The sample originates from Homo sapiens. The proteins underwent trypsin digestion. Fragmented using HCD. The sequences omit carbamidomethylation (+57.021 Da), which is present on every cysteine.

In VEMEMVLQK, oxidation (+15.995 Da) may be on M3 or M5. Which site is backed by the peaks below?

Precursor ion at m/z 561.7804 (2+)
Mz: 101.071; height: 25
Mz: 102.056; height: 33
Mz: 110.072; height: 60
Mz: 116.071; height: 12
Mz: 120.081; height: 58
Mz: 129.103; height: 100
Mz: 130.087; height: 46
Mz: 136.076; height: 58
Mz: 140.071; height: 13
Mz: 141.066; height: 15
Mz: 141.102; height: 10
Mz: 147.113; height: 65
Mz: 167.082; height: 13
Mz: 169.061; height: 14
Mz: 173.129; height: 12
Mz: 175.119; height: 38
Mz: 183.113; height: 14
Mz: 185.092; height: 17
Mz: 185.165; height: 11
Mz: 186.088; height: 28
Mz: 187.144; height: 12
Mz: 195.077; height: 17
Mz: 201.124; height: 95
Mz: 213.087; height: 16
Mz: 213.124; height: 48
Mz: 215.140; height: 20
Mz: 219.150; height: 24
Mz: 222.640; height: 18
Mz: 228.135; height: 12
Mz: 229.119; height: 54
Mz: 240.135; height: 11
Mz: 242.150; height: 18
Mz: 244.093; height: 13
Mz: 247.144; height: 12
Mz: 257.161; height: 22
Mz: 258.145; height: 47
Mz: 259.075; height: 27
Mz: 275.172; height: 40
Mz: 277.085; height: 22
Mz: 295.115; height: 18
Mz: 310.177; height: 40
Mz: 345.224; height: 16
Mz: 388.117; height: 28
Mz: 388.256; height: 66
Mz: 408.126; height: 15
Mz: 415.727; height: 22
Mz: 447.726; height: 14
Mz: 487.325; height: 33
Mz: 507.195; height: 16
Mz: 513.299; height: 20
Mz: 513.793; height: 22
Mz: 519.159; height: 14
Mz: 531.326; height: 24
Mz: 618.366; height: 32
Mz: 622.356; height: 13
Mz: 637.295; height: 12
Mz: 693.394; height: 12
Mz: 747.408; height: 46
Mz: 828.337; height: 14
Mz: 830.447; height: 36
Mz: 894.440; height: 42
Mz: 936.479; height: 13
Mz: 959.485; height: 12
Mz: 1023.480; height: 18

It is M3, and not M5, that fits y5 at 618.366 and y6 at 747.408. Position of the modification: M3. Written out: VEM[+15.9949]EMVLQK.

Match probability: 99%
Peak assignments: 101.071 -> immonium Q, 102.056 -> immonium E, 129.103 -> y1-H2O, 130.087 -> y1-NH3, 147.113 -> y1, 201.124 -> a2, 229.119 -> b2, 257.161 -> y2-H2O, 258.145 -> y2-NH3, 275.172 -> y2, 388.256 -> y3, 408.126 -> internal M[+15.9949]EM, 415.727 -> y7-CH4SO++, 447.726 -> y7++, 487.325 -> y4, 507.195 -> internal M[+15.9949]EMV, 618.366 -> y5, 747.408 -> y6, 830.447 -> y7-CH4SO, 894.440 -> y7, 959.485 -> y8-CH4SO, 1023.480 -> y8